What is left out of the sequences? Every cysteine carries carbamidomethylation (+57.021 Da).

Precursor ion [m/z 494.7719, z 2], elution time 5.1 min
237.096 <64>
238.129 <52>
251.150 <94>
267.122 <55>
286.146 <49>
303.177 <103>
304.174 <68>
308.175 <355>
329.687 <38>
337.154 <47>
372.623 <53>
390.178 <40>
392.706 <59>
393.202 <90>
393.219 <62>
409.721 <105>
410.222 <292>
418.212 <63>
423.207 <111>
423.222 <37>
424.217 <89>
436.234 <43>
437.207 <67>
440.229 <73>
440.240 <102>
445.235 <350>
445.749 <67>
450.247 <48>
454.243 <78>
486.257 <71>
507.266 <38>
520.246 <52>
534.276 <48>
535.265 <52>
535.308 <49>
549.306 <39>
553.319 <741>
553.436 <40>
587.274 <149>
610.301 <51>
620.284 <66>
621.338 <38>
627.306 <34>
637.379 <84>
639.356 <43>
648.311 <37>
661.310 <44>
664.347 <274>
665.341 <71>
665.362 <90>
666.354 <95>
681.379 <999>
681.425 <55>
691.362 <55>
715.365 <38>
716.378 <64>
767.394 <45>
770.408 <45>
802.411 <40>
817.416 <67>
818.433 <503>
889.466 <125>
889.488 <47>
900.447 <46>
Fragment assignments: 303.177 (y2); 440.240 (y3); 553.319 (y4); 681.379 (y5); 818.433 (y6); 409.721 (y6²⁺); 889.466 (y7); 445.235 (y7²⁺); 308.175 (b3); 436.234 (b4); 549.306 (b5); 286.146 (y2-NH3); 423.207 (y3-NH3); 535.308 (y4-H2O); 664.347 (y5-NH3); 418.212 (b4-H2O); 486.257 (precursor-NH3²⁺); 251.150 (int(LH)); 450.247 (int(AHQL)); 507.266 (int(QLHQ))
Putative IDs: {"VAHQLHQR": 0.99}
Theoretical neutral mass: 987.5362 Da | Mass error: -7.1 ppm | Source protein: Sushi domain-containing protein 2 (SUSD2, Q9UGT4) | Position in protein: 707-714 | Measured neutral mass: 987.529 Da | Order not shown by the fragments: Q7-R8

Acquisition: The sample was prepared from Homo sapiens. Digestion protease: trypsin. Mass spectrometer used: autoflex.